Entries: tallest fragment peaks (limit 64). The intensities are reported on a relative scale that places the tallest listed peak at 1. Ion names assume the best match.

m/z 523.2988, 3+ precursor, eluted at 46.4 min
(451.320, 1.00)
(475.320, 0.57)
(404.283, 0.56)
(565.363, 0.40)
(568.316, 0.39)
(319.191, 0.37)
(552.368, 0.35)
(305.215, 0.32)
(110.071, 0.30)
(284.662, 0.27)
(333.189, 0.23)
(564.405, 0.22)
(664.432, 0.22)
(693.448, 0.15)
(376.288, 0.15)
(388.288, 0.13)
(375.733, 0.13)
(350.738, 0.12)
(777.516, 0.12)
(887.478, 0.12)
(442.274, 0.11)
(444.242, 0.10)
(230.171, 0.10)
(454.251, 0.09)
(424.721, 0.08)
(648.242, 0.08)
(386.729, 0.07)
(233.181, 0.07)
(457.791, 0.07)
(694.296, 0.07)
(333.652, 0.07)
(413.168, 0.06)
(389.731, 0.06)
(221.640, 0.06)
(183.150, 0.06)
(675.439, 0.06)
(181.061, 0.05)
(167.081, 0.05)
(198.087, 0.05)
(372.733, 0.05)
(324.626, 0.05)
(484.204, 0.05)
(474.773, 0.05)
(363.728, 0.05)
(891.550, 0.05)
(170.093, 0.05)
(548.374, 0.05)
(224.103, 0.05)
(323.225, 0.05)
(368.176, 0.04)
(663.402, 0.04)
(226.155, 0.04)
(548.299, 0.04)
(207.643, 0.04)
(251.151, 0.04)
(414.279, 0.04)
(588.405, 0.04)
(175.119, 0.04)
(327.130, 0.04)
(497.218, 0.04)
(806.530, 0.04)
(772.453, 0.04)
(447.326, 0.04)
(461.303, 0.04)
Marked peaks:
m/z 451.320: y1 +K[+304.2071]
m/z 552.368: y2 +T
m/z 389.731: y4++ +EP
m/z 454.251: y5++ +E
m/z 568.316: y7++ +DL
m/z 548.299: b2 +[+304.2071]-QD
m/z 305.215: whole tag
Shortlist:
- [+304.2071]-QDLEEPTK[+304.2071] (prob. 0.80)
- [+304.2071]-QDLEPETK[+304.2071] (prob. 0.15)
Measured neutral mass: 1566.875 Da

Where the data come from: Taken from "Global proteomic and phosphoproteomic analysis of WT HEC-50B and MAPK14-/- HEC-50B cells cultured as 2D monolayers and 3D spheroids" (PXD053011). The sample comes from Homo sapiens. The sample: strain: HEC-50B; material: cells; time: 12 days culture; extract: phosphopeptides (Fe-NTA enrichment); mixed conditions: wild type and MAPK14 knockout, 2D monolayer and 3D spheroid; fraction: 3. The digest was prepared with trypsin. Fragmentation by HCD; spectra measured on Orbitrap Exploris 480.